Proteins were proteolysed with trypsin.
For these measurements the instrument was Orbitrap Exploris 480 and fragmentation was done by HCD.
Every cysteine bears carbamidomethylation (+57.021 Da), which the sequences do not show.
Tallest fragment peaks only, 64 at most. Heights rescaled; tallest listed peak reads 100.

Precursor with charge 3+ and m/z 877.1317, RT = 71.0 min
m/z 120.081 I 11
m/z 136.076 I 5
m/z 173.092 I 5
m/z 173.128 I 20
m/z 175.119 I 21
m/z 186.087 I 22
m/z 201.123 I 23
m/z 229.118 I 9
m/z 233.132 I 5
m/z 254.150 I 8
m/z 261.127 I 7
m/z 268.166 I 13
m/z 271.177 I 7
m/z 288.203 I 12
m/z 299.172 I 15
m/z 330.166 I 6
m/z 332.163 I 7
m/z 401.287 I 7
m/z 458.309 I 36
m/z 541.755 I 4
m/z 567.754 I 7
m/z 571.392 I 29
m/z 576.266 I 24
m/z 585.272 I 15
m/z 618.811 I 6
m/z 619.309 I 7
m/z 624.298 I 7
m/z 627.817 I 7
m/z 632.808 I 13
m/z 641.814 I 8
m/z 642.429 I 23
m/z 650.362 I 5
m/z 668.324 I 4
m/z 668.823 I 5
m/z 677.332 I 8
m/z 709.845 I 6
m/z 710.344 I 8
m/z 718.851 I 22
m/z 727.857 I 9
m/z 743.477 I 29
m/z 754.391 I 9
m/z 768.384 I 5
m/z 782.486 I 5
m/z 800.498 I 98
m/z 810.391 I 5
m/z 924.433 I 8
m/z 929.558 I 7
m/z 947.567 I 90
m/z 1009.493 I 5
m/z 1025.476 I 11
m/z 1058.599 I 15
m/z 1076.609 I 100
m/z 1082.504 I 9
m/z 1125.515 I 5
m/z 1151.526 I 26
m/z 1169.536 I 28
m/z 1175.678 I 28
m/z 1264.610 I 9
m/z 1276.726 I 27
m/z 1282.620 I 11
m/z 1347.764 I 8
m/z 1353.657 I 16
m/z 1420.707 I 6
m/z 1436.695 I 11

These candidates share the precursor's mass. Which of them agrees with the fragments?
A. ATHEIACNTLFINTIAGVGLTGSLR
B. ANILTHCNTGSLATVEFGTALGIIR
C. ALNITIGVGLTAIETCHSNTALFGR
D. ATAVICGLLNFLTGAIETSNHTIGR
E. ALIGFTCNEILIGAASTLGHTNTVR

Candidate B: ANILTHCNTGSLATVEFGTALGIIR.

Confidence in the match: almost certain, 99%
Ions assigned: 175.119: y1; 288.203: y2; 401.287: y3; 458.309: y4; 571.392: y5; 642.429: y6; 743.477: y7; 800.498: y8; 947.567: y9; 1076.609: y10; 1175.678: y11; 1276.726: y12; 1347.764: y13; 186.087: b2; 299.172: b3; 650.362: b6; 810.391: b7; 924.433: b8; 1025.476: b9; 1082.504: b10; 541.755: b10 2+; 1169.536: b11; 585.272: b11 2+; 1282.620: b12; 641.814: b12 2+; 1353.657: b13; 677.332: b13 2+; 727.857: b14 2+; 782.486: y8-H2O; 929.558: y9-H2O; 1058.599: y10-H2O; 1151.526: b11-H2O; 576.266: b11-H2O 2+; 1264.610: b12-H2O; 632.808: b12-H2O 2+; 668.324: b13-H2O 2+; 668.823: b13-NH3 2+; 1436.695: b14-H2O; 718.851: b14-H2O 2+; 768.384: b15-H2O 2+; 271.177: a3; 173.092: AT internal; 173.128: SL-CO internal; 201.123: SL internal; 229.118: VE internal; 330.166: TVE internal; 120.081: imm(F)